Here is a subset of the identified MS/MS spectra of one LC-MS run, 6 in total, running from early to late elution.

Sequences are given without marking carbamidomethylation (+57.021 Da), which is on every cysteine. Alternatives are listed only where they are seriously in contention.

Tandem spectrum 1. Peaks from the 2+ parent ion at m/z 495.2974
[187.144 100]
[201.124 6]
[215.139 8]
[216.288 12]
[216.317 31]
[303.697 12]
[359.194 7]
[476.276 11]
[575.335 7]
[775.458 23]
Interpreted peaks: a2 = 187.14; internal TV = 201.12; b2 = 215.14; y3-18 = 359.19; y4 = 476.28; y5 = 575.34; y7 = 775.46
Suggested sequence: TITVVVETK
Assignment confidence: probable
Calculated monoisotopic mass: 988.5805 Da
Bonds covered: 3 of 8
Protein: Small ribosomal subunit protein uS17 (rpsQ, Q8DS22)
Residues whose order the peaks leave open: T1-I2, T3-V4, V6-K9

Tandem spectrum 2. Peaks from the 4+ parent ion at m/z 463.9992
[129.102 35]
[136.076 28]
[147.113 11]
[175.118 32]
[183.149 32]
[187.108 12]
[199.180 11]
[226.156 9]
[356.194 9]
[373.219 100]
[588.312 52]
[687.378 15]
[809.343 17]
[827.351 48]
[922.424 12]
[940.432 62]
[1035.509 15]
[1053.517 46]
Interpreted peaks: y1 = 175.12; internal VS = 187.11; y3-17 = 356.19; y3 = 373.22; y5 = 588.31; y6 = 687.38; b7-18 = 809.34; b7 = 827.35; b8-18 = 922.42; b8 = 940.43; b9-18 = 1035.51; b9 = 1053.52
Suggested sequence: EVDRDPDLLIVSQPTR
Assignment confidence: probable
Calculated monoisotopic mass: 1851.9690 Da
Bonds covered: 7 of 15
Protein: ABC transporter ATP-binding protein (IGS65_002670, A0AAX1K4I4)
Residues whose order the peaks leave open: E1-D7, S12-Q13, P14-T15

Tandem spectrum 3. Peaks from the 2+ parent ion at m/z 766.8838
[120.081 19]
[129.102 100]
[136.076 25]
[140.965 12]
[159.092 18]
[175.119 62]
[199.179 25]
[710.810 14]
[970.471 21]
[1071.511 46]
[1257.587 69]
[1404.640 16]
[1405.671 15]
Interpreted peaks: F immonium = 120.08; Y immonium = 136.08; W immonium = 159.09; y1 = 175.12; y8 = 970.47; y9 = 1071.51; y10 = 1257.59
Suggested sequence: KFWTNYVNFTGR
Assignment confidence: probable
Calculated monoisotopic mass: 1531.7572 Da
Bonds covered: 4 of 11
Protein: DUF805 domain-containing protein (IGS65_004860, A0AAX1K090)
Residues whose order the peaks leave open: K1-F2, N5-G11

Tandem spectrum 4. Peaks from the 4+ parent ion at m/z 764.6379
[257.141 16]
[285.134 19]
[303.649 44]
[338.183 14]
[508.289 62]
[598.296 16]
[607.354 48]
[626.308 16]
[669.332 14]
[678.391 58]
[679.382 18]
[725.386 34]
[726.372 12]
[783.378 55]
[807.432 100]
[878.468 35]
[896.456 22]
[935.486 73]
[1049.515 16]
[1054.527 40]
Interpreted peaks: a2 = 257.14; b2 = 285.13; y2 = 338.18; y4 = 508.29; b5 = 598.30; y5 = 607.35; internal PKDVEG = 626.31; b6 = 669.33; y6 = 678.39; b7 = 783.38; y7 = 807.43; y8 = 878.47; b8 = 896.46; y9 = 935.49; b10 = 1054.53
Suggested sequence: HFELAANIGTPKDVEGVNNNGAEAVGLYR
Assignment confidence: probable
Calculated monoisotopic mass: 3054.5159 Da
Bonds covered: 13 of 28
Protein: Phosphoenolpyruvate-protein phosphotransferase (ptsI, P45595)
Residues whose order the peaks leave open: H1-F2, E3-A5, G9-T10, P11-N20, G26-L27, Y28-R29

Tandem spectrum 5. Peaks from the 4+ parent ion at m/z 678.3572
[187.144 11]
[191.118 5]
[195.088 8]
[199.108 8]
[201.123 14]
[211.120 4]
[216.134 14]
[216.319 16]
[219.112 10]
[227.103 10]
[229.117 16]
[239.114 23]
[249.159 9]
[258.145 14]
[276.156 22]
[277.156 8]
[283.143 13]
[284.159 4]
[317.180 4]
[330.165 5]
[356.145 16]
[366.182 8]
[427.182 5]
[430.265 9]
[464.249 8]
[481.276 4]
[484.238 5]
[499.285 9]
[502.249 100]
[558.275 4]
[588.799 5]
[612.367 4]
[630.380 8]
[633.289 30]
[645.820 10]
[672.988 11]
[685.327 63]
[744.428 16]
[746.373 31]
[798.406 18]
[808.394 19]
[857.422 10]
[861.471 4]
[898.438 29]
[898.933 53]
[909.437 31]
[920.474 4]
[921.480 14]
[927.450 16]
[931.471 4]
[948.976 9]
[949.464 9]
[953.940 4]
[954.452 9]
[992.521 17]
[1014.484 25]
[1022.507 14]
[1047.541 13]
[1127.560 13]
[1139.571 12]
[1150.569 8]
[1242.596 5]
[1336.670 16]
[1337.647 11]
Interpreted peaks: b2-17 = 199.11; b2 = 216.13; y2-18 = 258.15; y2 = 276.16; b3 = 317.18; internal PEE = 356.15; b4 = 430.27; y4-18 = 484.24; b5-18 = 499.29; y4 = 502.25; b6-18 = 612.37; b6 = 630.38; y5 = 633.29; b7 = 744.43; y6 = 746.37; y7 = 909.44; y9 = 1150.57
Suggested sequence: SKTISINAGSSSLKWQLYLMPEEK
Assignment confidence: secure
Calculated monoisotopic mass: 2709.4048 Da
Bonds covered: 11 of 23
Protein: Acetate kinase (ackA, Q8DS57)
Residues whose order the peaks leave open: S1-K2, S5-I6, A8-W15, Q16-L17, P21-E22, E23-K24

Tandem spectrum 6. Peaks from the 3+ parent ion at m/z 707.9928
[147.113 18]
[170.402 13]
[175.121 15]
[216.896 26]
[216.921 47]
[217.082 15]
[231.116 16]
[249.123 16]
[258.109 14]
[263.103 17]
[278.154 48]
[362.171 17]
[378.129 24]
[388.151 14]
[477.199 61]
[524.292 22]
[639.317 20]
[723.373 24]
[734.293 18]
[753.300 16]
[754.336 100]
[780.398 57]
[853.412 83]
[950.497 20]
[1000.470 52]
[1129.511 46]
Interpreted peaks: y1 = 147.11; internal ES = 217.08; internal VM = 231.12; internal TF = 249.12; internal QE = 258.11; internal DF = 263.10; y2 = 278.15; internal FVD = 362.17; internal DDF = 378.13; internal FVDD = 477.20; y4 = 524.29; y5 = 639.32; b7-18 = 734.29; y6 = 754.34; y7 = 853.41; y8 = 1000.47; y9 = 1129.51
Suggested sequence: GTFTESEIQEFVDDFVMK
Assignment confidence: probable
Calculated monoisotopic mass: 2120.9612 Da
Bonds covered: 8 of 17
Protein: Formate acetyltransferase (pfl, Q59934)
Residues whose order the peaks leave open: G1-Q9, F15-V16

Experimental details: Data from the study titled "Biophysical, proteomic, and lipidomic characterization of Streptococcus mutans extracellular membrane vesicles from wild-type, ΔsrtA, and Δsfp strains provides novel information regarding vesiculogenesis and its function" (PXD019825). Origin (species): Streptococcus mutans serotype C. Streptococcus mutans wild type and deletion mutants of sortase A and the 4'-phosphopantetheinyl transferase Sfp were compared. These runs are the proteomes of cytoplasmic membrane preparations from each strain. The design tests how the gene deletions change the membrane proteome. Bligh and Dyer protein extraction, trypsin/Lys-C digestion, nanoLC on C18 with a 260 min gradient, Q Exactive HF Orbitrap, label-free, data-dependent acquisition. Experimental condition: material: cytoplasmic membrane; medium: Terleckyj defined medium; genotype: srtA deletion. The proteins underwent trypsin digestion. Spectra were acquired on Q Exactive HF.